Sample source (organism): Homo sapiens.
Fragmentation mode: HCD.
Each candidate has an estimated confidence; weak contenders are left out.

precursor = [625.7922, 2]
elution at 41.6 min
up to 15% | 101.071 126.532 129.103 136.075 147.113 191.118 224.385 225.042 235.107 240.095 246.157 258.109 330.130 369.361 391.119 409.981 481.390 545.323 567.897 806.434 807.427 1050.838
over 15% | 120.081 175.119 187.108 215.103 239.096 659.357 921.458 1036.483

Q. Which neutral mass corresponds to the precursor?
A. Applying (m/z − 1.00728) × 2 yields 1249.570 Da.

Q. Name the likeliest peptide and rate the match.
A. DVDDFNWLAR 99%

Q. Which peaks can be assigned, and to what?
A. {"175.12": "y1 +R", "246.16": "y2 +A", "545.32": "y4 +WL", "659.36": "y5 +N", "806.43": "y6 +F", "921.46": "y7 +D", "1036.48": "y8 +D", "215.10": "b2 +DV", "330.13": "b3 +D", "187.11": "a2", "120.08": "immonium F"}

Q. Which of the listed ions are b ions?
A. b2 and b3.

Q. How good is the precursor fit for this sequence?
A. The theoretical value, m/z 625.7937, yields a relative error of -2.3 ppm.